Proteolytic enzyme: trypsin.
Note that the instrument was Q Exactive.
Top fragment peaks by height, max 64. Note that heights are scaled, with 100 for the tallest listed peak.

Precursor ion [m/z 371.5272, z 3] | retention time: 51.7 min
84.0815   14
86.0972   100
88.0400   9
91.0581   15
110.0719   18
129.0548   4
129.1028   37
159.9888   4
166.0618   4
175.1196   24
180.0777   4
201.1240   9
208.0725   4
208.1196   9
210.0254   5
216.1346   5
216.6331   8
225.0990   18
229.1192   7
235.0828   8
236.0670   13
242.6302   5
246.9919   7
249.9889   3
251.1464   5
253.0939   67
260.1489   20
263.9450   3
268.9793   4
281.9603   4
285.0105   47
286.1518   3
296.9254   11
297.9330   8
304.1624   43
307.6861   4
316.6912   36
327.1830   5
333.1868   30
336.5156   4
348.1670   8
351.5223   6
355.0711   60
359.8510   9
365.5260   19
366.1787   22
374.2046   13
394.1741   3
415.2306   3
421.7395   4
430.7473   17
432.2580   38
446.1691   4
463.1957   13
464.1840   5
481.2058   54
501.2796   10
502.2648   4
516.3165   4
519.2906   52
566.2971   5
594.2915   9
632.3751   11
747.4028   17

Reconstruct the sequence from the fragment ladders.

The precursor sits at m/z 371.5272 with charge 3+, so the neutral mass is 1111.560 Da.

y series | from C-terminus | start H2O + H+ (19.018):
y1 175.1196: +156.1018 = R
y2 304.1624: +129.0428 = E
y3 432.2580: +128.0956 = K
y4 519.2906: +87.0326 = S
y5 632.3751: +113.0845 = L/I
y6 747.4028: +115.0277 = D
Remaining mass between the last y ion and MH+: 365.16 = a gap that this step does not resolve

The b series is read from the N-terminus and starts from a proton (1.007):
b2 253.0939: +252.0866 = a gap (could be D + H, in either order)
b3 366.1787: +113.0848 = L/I
b4 481.2058: +115.0271 = D
b5 594.2915: +113.0857 = L/I

That gives [252.0866]LDLSKER; these steps do not settle the rest. Any L could be I.

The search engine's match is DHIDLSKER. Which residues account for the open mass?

252.0866 Da is DH, whose residues add up to 252.086.
Peptide mass: 1111.562 Da (calculated).

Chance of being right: 99%
What each peak is:
84.0815 → immonium K-17
86.0972 → immonium L/I
88.0400 → a1
110.0719 → immonium H
175.1196 → y1
201.1240 → int. LS
208.1196 → y3-17^2+
216.1346 → int. SK
216.6331 → y3^2+
225.0990 → a2
229.1192 → int. ID
235.0828 → b2-18
251.1464 → y4-18^2+
253.0939 → b2
260.1489 → y4^2+
286.1518 → y2-18
304.1624 → y2
307.6861 → y5-18^2+
316.6912 → y5^2+
333.1868 → y8^3+
348.1670 → b3-18
365.5260 → prec-18^3+
366.1787 → b3
374.2046 → y6^2+
415.2306 → y3-17
421.7395 → y7-18^2+
430.7473 → y7^2+
432.2580 → y3
463.1957 → b4-18
481.2058 → b4
501.2796 → y4-18
502.2648 → y4-17
519.2906 → y4
566.2971 → a5
594.2915 → b5
632.3751 → y5
747.4028 → y6